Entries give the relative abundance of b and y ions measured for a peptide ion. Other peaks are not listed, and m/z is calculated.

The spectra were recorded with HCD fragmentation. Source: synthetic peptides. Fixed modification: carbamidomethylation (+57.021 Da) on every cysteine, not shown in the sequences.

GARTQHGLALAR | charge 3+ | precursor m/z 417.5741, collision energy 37
mass=129.066;height=13 [b2]
mass=175.119;height=84 [y1]
mass=180.124;height=1 [y3^2]
mass=246.156;height=20 [y2]
mass=257.640;height=1 [b5^2]
mass=272.184;height=1 [y5^2]
mass=285.167;height=21 [b3]
mass=326.170;height=46 [b6^2]
mass=354.680;height=83 [b7^2]
mass=359.240;height=30 [y3]
mass=369.224;height=9 [y7^2]
mass=386.215;height=24 [b4]
mass=411.222;height=14 [b8^2]
mass=430.277;height=100 [y4]
mass=446.741;height=10 [b9^2]
mass=483.778;height=1 [y9^2]
mass=503.283;height=1 [b10^2]
mass=514.273;height=79 [b5]
mass=543.361;height=39 [y5]
mass=561.828;height=1 [y10^2]
mass=600.383;height=99 [y6]
mass=651.332;height=4 [b6]
mass=708.354;height=8 [b7]
mass=737.442;height=7 [y7]
mass=821.438;height=1 [b8]
mass=865.500;height=1 [y8]
mass=892.475;height=1 [b9]

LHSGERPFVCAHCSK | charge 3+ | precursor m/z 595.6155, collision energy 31
mass=147.113;height=10 [y1]
mass=234.145;height=3 [y2]
mass=251.150;height=45 [b2]
mass=338.182;height=7 [b3]
mass=394.175;height=11 [y3]
mass=531.234;height=7 [y4]
mass=724.332;height=17 [y12^2]
mass=762.302;height=3 [y6]
mass=767.848;height=100 [y13^2]
mass=836.378;height=9 [y14^2]

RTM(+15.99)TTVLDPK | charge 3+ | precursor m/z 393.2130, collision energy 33
mass=147.113;height=37 [y1]
mass=203.099;height=5 [b3^2]
mass=244.166;height=100 [y2]
mass=258.156;height=10 [b2]
mass=359.193;height=7 [y3]
mass=405.191;height=13 [b3]
mass=472.277;height=6 [y4]
mass=506.239;height=4 [b4]
mass=571.345;height=9 [y5]
mass=607.287;height=7 [b5]
mass=672.393;height=2 [y6]
mass=706.355;height=5 [b6]

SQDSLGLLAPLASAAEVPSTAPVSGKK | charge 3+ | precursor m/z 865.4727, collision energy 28
mass=147.113;height=2 [y1]
mass=216.098;height=23 [b2]
mass=331.125;height=16 [b3]
mass=332.229;height=2 [y3]
mass=418.157;height=8 [b4]
mass=419.261;height=4 [y4]
mass=486.280;height=14 [y10^2]
mass=531.241;height=6 [b5]
mass=535.814;height=3 [y11^2]
mass=588.262;height=5 [b6]
mass=600.335;height=2 [y12^2]
mass=615.382;height=18 [y6]
mass=671.372;height=1 [y14^2]
mass=686.420;height=5 [y7]
mass=701.346;height=8 [b7]
mass=750.407;height=2 [y16^2]
mass=787.467;height=4 [y8]
mass=806.949;height=1 [y17^2]
mass=814.430;height=7 [b8]
mass=855.475;height=38 [y18^2]
mass=874.499;height=5 [y9]
mass=885.468;height=8 [b9]
mass=890.994;height=23 [y19^2]
mass=947.536;height=19 [y20^2]
mass=971.552;height=100 [y10]
mass=1004.078;height=6 [y21^2]
mass=1032.589;height=26 [y22^2]
mass=1070.620;height=14 [y11]
mass=1089.131;height=5 [y23^2]
mass=1095.604;height=2 [b11]
mass=1132.647;height=5 [y24^2]
mass=1166.642;height=2 [b12]
mass=1190.160;height=7 [y25^2]
mass=1199.663;height=9 [y12]
mass=1253.674;height=2 [b13]
mass=1270.700;height=13 [y13]
mass=1341.737;height=7 [y14]
mass=1428.769;height=9 [y15]
mass=1499.806;height=3 [y16]
mass=1709.943;height=8 [y18]

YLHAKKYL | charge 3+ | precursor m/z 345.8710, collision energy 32
mass=132.102;height=21 [y1]
mass=277.155;height=2 [b2]
mass=295.165;height=19 [y2]
mass=311.700;height=1 [y5^2]
mass=371.224;height=20 [b6^2]
mass=380.229;height=100 [y6^2]
mass=414.214;height=11 [b3]
mass=423.260;height=24 [y3]
mass=436.771;height=13 [y7^2]
mass=485.251;height=4 [b4]
mass=551.355;height=12 [y4]
mass=613.346;height=2 [b5]
mass=622.392;height=27 [y5]
mass=741.441;height=4 [b6]
mass=759.451;height=11 [y6]